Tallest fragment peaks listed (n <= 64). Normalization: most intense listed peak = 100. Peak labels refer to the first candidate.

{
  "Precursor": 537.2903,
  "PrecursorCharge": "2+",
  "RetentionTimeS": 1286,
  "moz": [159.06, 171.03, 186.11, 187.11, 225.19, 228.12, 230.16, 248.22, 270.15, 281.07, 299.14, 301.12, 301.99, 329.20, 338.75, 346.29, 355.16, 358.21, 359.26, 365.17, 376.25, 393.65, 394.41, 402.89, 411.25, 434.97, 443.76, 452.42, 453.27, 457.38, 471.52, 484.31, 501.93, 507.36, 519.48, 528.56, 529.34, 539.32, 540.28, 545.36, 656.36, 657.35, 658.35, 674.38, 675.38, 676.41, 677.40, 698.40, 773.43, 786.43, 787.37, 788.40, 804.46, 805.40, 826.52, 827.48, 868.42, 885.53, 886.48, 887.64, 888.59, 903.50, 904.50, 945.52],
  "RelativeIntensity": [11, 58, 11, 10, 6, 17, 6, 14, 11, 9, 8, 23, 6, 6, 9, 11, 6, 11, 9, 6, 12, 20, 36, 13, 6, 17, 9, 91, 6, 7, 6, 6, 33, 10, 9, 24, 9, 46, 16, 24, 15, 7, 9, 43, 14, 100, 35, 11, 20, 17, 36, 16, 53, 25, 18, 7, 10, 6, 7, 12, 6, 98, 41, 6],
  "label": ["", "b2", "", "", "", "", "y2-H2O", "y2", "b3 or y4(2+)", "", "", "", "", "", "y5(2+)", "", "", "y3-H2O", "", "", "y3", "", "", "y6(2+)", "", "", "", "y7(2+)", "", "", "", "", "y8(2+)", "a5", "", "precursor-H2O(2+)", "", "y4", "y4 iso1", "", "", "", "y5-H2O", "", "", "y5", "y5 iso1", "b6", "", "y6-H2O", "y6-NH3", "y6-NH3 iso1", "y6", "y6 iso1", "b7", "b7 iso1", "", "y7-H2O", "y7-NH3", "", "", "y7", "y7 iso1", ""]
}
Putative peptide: AVVQHYQTK (prob. 99%)
Modifications: none; Chemical formula: C48H76N14O14; Calculated monoisotopic mass: 1072.5665 Da; Precursor error: -0.5 ppm; Share of listed intensity explained: 66%; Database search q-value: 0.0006; Precursor neutral mass: 1072.566 Da

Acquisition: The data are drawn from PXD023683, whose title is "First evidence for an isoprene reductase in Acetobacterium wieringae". Sample conditions: organism: enrichment culture (Acetobacterium wieringae and Comamonas sp.); material: cells; medium: H2/bicarbonate minimal medium; treatment: isoprene; time: 10 days. The enzyme used for digestion was trypsin. The peptide ions were fragmented by HCD; the mass spectrometer was Orbitrap Fusion Lumos. The fragment scans are low resolution (about ±0.5 m/z).